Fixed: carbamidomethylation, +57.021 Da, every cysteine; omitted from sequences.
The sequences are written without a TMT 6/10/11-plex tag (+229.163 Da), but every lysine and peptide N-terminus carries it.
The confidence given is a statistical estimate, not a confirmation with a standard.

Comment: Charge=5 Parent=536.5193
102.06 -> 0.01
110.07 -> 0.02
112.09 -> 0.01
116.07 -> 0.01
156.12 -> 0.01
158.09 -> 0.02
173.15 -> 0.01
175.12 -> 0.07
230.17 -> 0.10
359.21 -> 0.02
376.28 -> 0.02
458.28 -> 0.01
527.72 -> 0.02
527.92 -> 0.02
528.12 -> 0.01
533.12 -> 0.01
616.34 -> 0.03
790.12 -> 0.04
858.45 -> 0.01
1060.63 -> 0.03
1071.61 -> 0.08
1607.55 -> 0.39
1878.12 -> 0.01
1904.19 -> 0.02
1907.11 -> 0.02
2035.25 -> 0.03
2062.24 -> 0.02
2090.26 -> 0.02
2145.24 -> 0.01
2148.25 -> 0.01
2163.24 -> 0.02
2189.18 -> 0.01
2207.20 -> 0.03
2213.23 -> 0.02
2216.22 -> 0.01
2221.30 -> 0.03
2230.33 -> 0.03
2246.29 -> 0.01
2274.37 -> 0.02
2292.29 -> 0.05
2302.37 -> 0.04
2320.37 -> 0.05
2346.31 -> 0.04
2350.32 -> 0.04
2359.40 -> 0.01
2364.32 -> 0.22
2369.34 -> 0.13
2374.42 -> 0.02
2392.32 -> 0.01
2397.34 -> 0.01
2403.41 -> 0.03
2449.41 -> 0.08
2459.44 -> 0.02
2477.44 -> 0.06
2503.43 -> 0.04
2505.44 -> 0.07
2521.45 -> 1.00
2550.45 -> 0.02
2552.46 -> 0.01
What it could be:
* EVMGEKKESKPAATTR: 90%
Mods: only the fixed ones
Precursor mass error: -0.3 ppm
Explained intensity: 16%
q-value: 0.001
Protein's organism: Homo sapiens
Measured neutral mass: 2677.560 Da
Labelled peaks: E immonium (102.06), R-NH3 immonium (112.09), y1-NH3 (158.09), y1 (175.12), intact tag (230.17), b1 (359.21), b2 (458.28), p-NH3^5 (533.12), y6 (616.34), y8 (1060.63), y11 (1904.19), y13 (2090.26), y14 (2221.30), a13 (2274.37), b13 (2302.37), y15 (2320.37), b14 (2403.41)

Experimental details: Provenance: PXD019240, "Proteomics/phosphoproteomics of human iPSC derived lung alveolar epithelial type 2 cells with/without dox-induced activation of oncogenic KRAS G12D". Sample source (organism): Homo sapiens. The sample: strain: iPSC line with NKX2-1 GFP and SFTPC tdTomato reporters; material: iPSC-derived alveolar epithelial type 2 cells; genotype: doxycycline-inducible KRAS G12D in AAVS1; extract: whole proteome; tmt mix: doxycycline vs vehicle. The protease here was trypsin. The mass spectrometer was Q Exactive HF-X. Multiply charged fragments may be listed at their singly charged m/z, since the data were charge-deconvoluted.